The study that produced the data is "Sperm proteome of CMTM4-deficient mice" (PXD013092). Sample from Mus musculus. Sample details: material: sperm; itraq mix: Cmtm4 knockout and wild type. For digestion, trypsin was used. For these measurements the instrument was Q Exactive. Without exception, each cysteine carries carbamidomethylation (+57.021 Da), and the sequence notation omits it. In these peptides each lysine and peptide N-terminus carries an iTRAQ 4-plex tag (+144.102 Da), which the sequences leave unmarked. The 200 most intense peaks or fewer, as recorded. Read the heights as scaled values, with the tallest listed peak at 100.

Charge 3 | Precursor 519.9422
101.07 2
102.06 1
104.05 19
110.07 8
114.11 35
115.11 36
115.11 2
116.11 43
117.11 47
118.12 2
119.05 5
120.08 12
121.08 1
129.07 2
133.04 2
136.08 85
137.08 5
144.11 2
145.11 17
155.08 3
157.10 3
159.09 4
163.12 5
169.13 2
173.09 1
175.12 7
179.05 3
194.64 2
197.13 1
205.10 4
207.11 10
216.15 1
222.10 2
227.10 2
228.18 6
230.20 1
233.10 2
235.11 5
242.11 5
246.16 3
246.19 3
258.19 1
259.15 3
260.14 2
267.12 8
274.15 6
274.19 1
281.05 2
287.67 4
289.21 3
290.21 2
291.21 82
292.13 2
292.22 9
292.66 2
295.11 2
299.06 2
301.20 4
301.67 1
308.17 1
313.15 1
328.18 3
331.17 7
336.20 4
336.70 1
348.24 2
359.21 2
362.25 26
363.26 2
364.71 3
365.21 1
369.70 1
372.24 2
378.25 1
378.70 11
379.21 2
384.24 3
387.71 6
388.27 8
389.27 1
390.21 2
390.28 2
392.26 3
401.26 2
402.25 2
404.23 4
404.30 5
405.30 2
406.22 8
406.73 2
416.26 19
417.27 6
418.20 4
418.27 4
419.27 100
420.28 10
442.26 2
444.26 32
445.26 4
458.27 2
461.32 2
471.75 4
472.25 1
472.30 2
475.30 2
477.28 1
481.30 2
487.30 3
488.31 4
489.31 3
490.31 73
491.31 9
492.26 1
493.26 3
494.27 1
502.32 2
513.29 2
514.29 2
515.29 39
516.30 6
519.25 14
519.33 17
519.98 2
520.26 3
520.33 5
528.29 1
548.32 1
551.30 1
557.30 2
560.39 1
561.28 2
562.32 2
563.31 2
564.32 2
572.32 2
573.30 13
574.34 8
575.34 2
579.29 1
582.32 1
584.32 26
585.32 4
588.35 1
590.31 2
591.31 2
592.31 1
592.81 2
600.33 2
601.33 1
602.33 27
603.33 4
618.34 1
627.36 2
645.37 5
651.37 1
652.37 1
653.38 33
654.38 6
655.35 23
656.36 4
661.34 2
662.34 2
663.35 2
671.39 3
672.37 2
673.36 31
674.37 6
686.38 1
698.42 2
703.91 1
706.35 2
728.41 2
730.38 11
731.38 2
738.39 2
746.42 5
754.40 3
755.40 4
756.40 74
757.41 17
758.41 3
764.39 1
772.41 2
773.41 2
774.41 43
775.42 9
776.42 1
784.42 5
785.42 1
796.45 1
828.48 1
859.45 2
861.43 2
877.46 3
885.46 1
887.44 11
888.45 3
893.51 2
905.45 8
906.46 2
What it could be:
1. EGIASATMYAGAK, confident
Mods: only the fixed ones; Molecular formula: C62[13C]6H112N16[15N]2O21S; Monoisotopic mass: 1556.8112 Da; Mass error: -4.1 ppm; Bonds covered: 12 of 12; From protein: Cytosolic 5'-nucleotidase 1B (Nt5c1b, Q91YE9); Neutral mass: 1556.805 Da; Residues whose order the peaks leave open: none
Fragment ions: 101.07 -> int(AG-CO); 102.06 -> E immonium; 104.05 -> M immonium; 114.11 -> reporter; 115.11 -> reporter; 115.11 -> reporter; 116.11 -> reporter; 117.11 -> reporter; 118.12 -> reporter 13C; 129.07 -> int(AG); 136.08 -> Y immonium; 137.08 -> Y immonium 13C; 145.11 -> intact tag; 155.08 -> int(AT-H2O); 173.09 -> int(AT); 205.10 -> int(TM-CO); 207.11 -> int(YA-CO); 233.10 -> int(TM); 235.11 -> int(YA); 246.16 -> a1; 267.12 -> int(MY-CO); 274.15 -> b1; 274.19 -> y1-NH3; 291.21 -> y1; 292.13 -> int(YAG); 292.22 -> y1 13C; 295.11 -> int(MY); 331.17 -> b2; 362.25 -> y2; 363.26 -> y2 13C; 401.26 -> y3-H2O; 402.25 -> y3-NH3; 416.26 -> a3; 417.27 -> a3 13C; 418.27 -> a3 13C2; 419.27 -> y3; 420.28 -> y3 13C; 444.26 -> b3; 445.26 -> b3 13C; 472.30 -> y4-H2O; 487.30 -> a4; 490.31 -> y4; 491.31 -> y4 13C; 515.29 -> b4; 516.30 -> b4 13C; 584.32 -> b5-H2O; 585.32 -> b5-H2O 13C; 602.33 -> b5; 603.33 -> b5 13C; 645.37 -> a6; 653.38 -> y5; 654.38 -> y5 13C; 655.35 -> b6-H2O; 656.36 -> b6-H2O 13C; 673.36 -> b6; 674.37 -> b6 13C; 746.42 -> a7; 756.40 -> b7-H2O; 757.41 -> b7-H2O 13C; 758.41 -> b7-H2O 13C2; 774.41 -> b7; 775.42 -> b7 13C; 776.42 -> b7 13C2; 784.42 -> y6; 785.42 -> y6 13C; 877.46 -> a8; 885.46 -> y7; 887.44 -> b8-H2O; 888.45 -> b8-H2O 13C; 905.45 -> b8; 906.46 -> b8 13C